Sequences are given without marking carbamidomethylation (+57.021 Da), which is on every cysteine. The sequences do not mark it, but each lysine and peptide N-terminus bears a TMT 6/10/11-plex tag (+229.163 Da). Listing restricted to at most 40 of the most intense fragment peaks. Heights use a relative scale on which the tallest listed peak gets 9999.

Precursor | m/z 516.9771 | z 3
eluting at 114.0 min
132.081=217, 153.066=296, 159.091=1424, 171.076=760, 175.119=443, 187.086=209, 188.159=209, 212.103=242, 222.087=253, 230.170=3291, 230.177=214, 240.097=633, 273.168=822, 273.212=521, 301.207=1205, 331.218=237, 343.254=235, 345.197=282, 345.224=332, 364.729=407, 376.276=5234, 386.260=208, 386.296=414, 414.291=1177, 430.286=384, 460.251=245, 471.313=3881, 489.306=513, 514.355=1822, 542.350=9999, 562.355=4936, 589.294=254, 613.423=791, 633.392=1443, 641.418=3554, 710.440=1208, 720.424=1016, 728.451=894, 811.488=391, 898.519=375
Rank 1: AIGAVSTSAWK
Match probability: 99%
Could also be: n/a
Elemental formula: C65[13C]8H119N15[15N]2O19
Calculated mass: 1547.9077 Da
Precursor error: +1.1 ppm
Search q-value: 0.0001
Stretches of unproven order: none
What each peak is:
132.081=217 [?], 153.066=296 [?], 159.091=1424 [imm(W)], 171.076=760 [?], 175.119=443 [?], 187.086=209 [?], 188.159=209 [?], 212.103=242 [?], 222.087=253 [?], 230.170=3291 [intact tag], 230.177=214 [?], 240.097=633 [?], 273.168=822 [y2-17^2], 273.212=521 [a1], 301.207=1205 [b1], 331.218=237 [?], 343.254=235 [?], 345.197=282 [?], 345.224=332 [?], 364.729=407 [?], 376.276=5234 [y1], 386.260=208 [?], 386.296=414 [a2], 414.291=1177 [b2], 430.286=384 [?], 460.251=245 [?], 471.313=3881 [b3], 489.306=513 [?], 514.355=1822 [a4], 542.350=9999 [b4], 562.355=4936 [y2], 589.294=254 [?], 613.423=791 [a5], 633.392=1443 [y3], 641.418=3554 [b5], 710.440=1208 [b6-18], 720.424=1016 [y4], 728.451=894 [b6], 811.488=391 [b7-18], 898.519=375 [b8-18]

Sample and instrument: The sample analysed here came from Sus scrofa domesticus. Sample details: material: lung tissue; tmt mix: control and hydrogen sulfide inhalation lung samples; fraction: fraction 4. The protein sample was treated with trypsin for digestion. Spectra were recorded on Orbitrap Fusion Lumos using HCD fragmentation.